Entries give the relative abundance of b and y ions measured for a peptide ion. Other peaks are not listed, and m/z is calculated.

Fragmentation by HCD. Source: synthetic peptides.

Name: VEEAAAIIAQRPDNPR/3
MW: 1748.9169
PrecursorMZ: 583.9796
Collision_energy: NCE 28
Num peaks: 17
175.119 15 y(1)+
229.118 332 b(2)+
358.161 78 b(3)+
377.701 12 y(6)++
386.215 80 y(3)+
429.198 39 b(4)+
477.249 63 y(8)++
533.791 130 y(9)++
571.272 19 b(6)+
590.333 143 y(10)++
598.294 20 y(5)+
625.852 281 y(11)++
661.370 351 y(12)++
696.889 387 y(13)++
754.395 41 y(6)+
761.410 999 y(14)++
825.932 246 y(15)++

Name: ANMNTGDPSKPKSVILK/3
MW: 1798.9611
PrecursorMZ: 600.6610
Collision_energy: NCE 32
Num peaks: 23
147.113 486 y(1)+
186.087 858 b(2)+
187.144 29 y(3)++
260.197 469 y(2)+
317.128 96 b(3)+
373.281 66 y(3)+
392.768 76 y(7)++
456.816 47 y(8)++
532.218 25 b(5)+
548.858 999 y(10)++
559.381 60 y(5)+
606.372 44 y(11)++
634.882 270 y(12)++
685.406 567 y(13)++
714.351 24 b(14)++
742.428 588 y(14)++
784.529 444 y(7)+
807.948 391 y(15)++
864.969 38 y(16)++
912.624 27 y(8)+
999.656 37 y(9)+
1096.709 189 y(10)+
1268.757 25 y(12)+

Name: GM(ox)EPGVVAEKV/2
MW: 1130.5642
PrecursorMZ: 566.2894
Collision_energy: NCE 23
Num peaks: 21
118.086 10 y(1)+
205.064 449 b(2)+
246.181 178 y(2)+
334.107 530 b(3)+
375.224 75 y(3)+
399.740 52 y(8)++
431.159 13 b(4)+
446.261 253 y(4)+
464.261 72 y(9)++
507.750 25 b(10)++
537.779 45 y(10)++
545.329 217 y(5)+
587.249 174 b(6)+
644.398 21 y(6)+
686.318 191 b(7)+
701.419 58 y(7)+
757.355 66 b(8)+
798.472 999 y(8)+
886.398 165 b(9)+
927.515 423 y(9)+
1014.492 9 b(10)+

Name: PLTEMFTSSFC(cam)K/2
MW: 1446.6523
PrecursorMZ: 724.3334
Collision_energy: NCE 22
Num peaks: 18
147.113 154 y(1)+
211.144 999 b(2)+
307.143 226 y(2)+
312.192 413 b(3)+
441.234 510 b(4)+
454.212 89 y(3)+
541.244 160 y(4)+
572.275 330 b(5)+
628.276 263 y(5)+
675.807 83 y(11)++
729.324 470 y(6)+
820.391 90 b(7)+
876.392 521 y(7)+
994.455 90 b(9)+
1007.432 258 y(8)+
1136.475 292 y(9)+
1237.523 833 y(10)+
1350.607 128 y(11)+

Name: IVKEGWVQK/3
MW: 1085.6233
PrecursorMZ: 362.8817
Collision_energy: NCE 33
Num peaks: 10
147.113 999 y(1)+
213.160 110 b(2)+
275.171 170 y(2)+
341.255 63 b(3)+
374.240 134 y(3)+
437.743 120 y(7)++
560.319 45 y(4)+
617.341 146 y(5)+
746.383 240 y(6)+
874.478 50 y(7)+

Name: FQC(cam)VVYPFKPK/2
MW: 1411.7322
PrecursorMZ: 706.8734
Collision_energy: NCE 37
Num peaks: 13
147.113 112 y(1)+
244.166 788 y(2)+
276.134 999 b(2)+
372.261 324 y(3)+
436.165 485 b(3)+
519.329 48 y(4)+
535.233 80 b(4)+
616.382 908 y(5)+
634.302 26 b(5)+
779.445 398 y(6)+
878.513 238 y(7)+
977.582 150 y(8)+
1137.613 287 y(9)+

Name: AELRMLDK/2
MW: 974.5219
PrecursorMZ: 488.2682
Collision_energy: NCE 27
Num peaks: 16
147.113 527 y(1)+
201.087 223 b(2)+
262.140 291 y(2)+
314.171 13 b(3)+
375.224 41 y(3)+
388.228 786 y(6)++
415.215 23 b(7)++
452.750 139 y(7)++
470.272 128 b(4)+
506.264 57 y(4)+
601.313 92 b(5)+
662.365 75 y(5)+
714.397 340 b(6)+
775.449 275 y(6)+
829.424 999 b(7)+
904.492 47 y(7)+